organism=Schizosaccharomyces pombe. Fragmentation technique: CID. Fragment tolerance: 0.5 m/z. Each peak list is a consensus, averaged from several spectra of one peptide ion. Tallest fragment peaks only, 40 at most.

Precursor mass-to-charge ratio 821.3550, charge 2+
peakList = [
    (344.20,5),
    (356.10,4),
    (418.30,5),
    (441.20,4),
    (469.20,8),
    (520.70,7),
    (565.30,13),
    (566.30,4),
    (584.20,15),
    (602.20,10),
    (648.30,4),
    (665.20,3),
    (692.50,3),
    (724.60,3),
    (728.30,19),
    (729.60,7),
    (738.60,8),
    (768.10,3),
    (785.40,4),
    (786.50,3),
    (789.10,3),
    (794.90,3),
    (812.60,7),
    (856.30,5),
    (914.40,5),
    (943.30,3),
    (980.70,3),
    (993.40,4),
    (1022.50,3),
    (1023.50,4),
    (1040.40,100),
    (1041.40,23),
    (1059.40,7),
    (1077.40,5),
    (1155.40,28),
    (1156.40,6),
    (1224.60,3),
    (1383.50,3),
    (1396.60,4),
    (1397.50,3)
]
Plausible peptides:
1. EEDLDPSQYFENR (0.99)
Modifications: none
Formula: C70H100N18O28
Calculated monoisotopic mass: 1640.6954 Da
Intensity explained: 80%
Cleavages seen: 8 of 12
From protein: Lysine--tRNA ligase, cytoplasmic (krs1, Q9UUE6)
Location: 67-79
Fragment ions:
b3-H2O 356.10
y3 418.30
b4-H2O 469.20
y8++ 520.70
y4 565.30
y4 iso1 566.30
b5-H2O 584.20
b5 602.20
y11++ 692.50
y5 728.30
y6 856.30
b8 914.40
y7 943.30
y8-H2O 1022.50
y8-NH3 1023.50
y8 1040.40
y8 iso1 1041.40
b9-H2O 1059.40
b9 1077.40
y9 1155.40
y9 iso1 1156.40
b10 1224.60
y11 1383.50